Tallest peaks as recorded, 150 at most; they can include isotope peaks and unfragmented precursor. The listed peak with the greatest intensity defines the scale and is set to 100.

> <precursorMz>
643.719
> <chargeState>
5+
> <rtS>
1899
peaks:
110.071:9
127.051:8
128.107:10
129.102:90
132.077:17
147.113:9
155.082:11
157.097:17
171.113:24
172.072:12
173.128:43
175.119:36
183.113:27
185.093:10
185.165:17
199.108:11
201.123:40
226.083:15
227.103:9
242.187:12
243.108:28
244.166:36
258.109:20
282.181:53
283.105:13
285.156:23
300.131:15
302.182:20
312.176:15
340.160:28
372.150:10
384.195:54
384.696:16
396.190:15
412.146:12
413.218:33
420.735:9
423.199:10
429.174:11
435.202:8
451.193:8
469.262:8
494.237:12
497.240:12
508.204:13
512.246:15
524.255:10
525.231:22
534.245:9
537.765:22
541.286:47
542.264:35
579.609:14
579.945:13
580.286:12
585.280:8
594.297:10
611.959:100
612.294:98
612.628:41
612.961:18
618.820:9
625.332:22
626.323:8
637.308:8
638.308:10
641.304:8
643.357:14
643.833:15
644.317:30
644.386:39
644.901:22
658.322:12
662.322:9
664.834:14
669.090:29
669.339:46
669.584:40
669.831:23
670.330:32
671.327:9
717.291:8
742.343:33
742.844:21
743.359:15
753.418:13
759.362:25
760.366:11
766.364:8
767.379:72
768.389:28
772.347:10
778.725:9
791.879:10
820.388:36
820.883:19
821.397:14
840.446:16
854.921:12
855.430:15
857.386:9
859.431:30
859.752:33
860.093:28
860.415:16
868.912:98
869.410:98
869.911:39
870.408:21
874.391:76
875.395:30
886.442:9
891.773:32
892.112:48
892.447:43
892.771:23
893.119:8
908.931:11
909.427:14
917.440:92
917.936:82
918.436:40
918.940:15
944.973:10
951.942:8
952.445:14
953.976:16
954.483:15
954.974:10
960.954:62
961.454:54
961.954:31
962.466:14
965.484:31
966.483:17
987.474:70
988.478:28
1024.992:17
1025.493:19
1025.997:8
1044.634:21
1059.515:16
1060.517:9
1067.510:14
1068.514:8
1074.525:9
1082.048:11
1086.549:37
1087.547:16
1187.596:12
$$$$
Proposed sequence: LGNQEPGGQTALKSPPGVC(cam)SRDPTPEQTHR
Reliability: confident
PTMs: carbamidomethylation on C19; Formula: C133H216N44O47S; Bonds covered: 21 of 29; Organism: Homo sapiens; Observed mass: 3213.559 Da; Residues whose order the peaks leave open: L1-G2, G7-Q9, T10-L12, R21-D22, P23-T24, Q27-T28
Annotation: 175.12 (y1), 312.18 (y2), 541.29 (y4), 670.33 (y5), 767.38 (y6), 384.20 (y6(2+)), 965.48 (y8), 618.82 (y10(2+)), 662.32 (y11(2+)), 742.34 (y12(2+)), 791.88 (y13(2+)), 820.39 (y14(2+)), 868.91 (y15(2+)), 579.61 (y15(3+)), 917.44 (y16(2+)), 611.96 (y16(3+)), 960.95 (y17(2+)), 1024.99 (y18(2+)), 778.73 (y21(3+)), 859.43 (y24(3+)), 891.77 (y25(3+)), 171.11 (b2), 285.16 (b3), 413.22 (b4), 542.26 (b5), 908.93 (y16-NH3(2+)), 951.94 (y17-H2O(2+)), 952.45 (y17-NH3(2+)), 396.19 (b4-NH3), 524.26 (b5-H2O), 525.23 (b5-NH3), 1059.52 (b21-NH3(2+)), 129.10 (int. GV-CO), 155.08 (int. PG), 157.10 (int. GV), 172.07 (int. GN), 185.09 (int. SP), 199.11 (int. PT), 227.10 (int. EP), 242.19 (int. LK), 243.11 (int. NQ), 258.11 (int. QE), 300.13 (int. GNQ), 340.16 (int. PGGQ), 372.15 (int. NQE), 429.17 (int. GNQE), 512.25 (int. PGGQTA), 110.07 (immonium H), 384.70 (y6(2+) iso1), 579.95 (y15(3+) iso1), 612.29 (y16(3+) iso1), 612.63 (y16(3+) iso2), 612.96 (y16(3+) iso3), 671.33 (y5 iso1), 742.84 (y12(2+) iso1), 768.39 (y6 iso1), 820.88 (y14(2+) iso1), 869.41 (y15(2+) iso1), 869.91 (y15(2+) iso2), 870.41 (y15(2+) iso3), 892.11 (y25(3+) iso1), 892.45 (y25(3+) iso2), 909.43 (y16-NH3(2+) iso1), 917.94 (y16(2+) iso1), 918.44 (y16(2+) iso2), 918.94 (y16(2+) iso3), 961.45 (y17(2+) iso1), 961.95 (y17(2+) iso2), 966.48 (y8 iso1), 1025.49 (y18(2+) iso1), 1026.00 (y18(2+) iso2)
Probably co-isolated: VTVLDTNDNAPK (2+), giving 147.11 (y1), 201.12 (b2), 244.17 (y2), 759.36 (y7), 874.39 (y8), 987.47 (y9), 1086.55 (y10), 1187.60 (y11)

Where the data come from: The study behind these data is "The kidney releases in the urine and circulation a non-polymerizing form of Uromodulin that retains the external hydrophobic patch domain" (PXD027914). Material from Homo sapiens was analysed. Conditions of this sample: material: urine; method: Orbitrap Exploris 480, FAIMS 3 compensation voltages, 180 min gradient. For digestion, trypsin was used. Peptide fragmentation: HCD.